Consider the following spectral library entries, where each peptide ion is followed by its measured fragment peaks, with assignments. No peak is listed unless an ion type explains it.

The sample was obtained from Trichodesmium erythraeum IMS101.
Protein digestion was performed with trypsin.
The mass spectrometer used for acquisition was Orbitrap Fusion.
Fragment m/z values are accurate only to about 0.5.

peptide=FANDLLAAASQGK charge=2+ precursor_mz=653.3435
  191.1   34 a2
  204.1   22 y2
  219.0   28 b2
  314.1   11 y3-H2O
  315.1   17 b3-H2O or y3-NH3
  332.2   21 y3
  333.1   14 b3
  402.1   11 y4-NH3
  419.2   53 y4
  431.1   10 b4-NH3
  448.1   29 b4
  490.2   30 y5
  533.1   14 a5
  543.2   10 b5-H2O or y6-H2O
  544.2   10 b5-NH3 or y6-NH3
  561.2   69 y6 or b5
  632.3   100 y7
  633.2   22 y7 13C
  728.3   10 b7-NH3 or y8-NH3
  745.3   94 y8
  746.4   24 y8 13C
  858.4   24 y9
  859.4   9 y9 13C
  973.4   13 y10
  1087.5   17 y11
ID confidence: 0.99

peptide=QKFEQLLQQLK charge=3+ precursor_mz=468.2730
  129.1   61 b2^2 or y1-H2O
  147.1   68 y1
  257.1   45 b2
  260.1   47 y2
  370.2   79 y3-H2O
  498.2   100 y4-H2O
  516.1   62 y4
  629.3   76 y5
ID confidence: 0.99